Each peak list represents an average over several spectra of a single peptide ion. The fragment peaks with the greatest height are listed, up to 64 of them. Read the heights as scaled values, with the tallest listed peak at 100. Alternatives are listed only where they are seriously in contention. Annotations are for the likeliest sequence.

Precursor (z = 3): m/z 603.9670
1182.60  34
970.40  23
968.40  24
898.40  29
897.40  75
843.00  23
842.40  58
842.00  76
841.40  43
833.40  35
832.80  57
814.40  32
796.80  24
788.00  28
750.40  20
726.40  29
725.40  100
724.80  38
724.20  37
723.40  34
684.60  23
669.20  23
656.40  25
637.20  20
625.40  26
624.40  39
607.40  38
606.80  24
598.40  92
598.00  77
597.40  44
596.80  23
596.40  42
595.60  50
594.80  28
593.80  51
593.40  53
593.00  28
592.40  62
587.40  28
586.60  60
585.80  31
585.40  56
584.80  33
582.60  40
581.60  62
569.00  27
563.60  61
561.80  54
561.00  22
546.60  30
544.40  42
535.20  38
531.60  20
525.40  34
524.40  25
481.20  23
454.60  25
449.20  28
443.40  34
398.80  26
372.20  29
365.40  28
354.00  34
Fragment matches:
y7	725.40
p-H2O^3+	598.00
y9	897.40
b7	842.40
b11^2+	593.80
y16^2+	841.40
y6	624.40
y12	1182.60
b14^2+	723.40
b6^2+	372.20
y9 M+1	898.40
y9^2+	449.20
b15-H2O^2+	788.00
y3	365.40
y10	968.40
b15^2+	796.80
b9	970.40
b12^2+	637.20
Putative peptide: KELEKDVAGDTSGDFAK (prob. 99%)
PTMs: none; Elemental formula: C77H124N20O30; Cleavages seen: 11 of 16; Order taken from the database: E2-K5, G13-D14, A16-K17

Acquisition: Sample source (organism): Danio rerio. Precursors were fragmented using CID. Fragment tolerance: 0.5 m/z.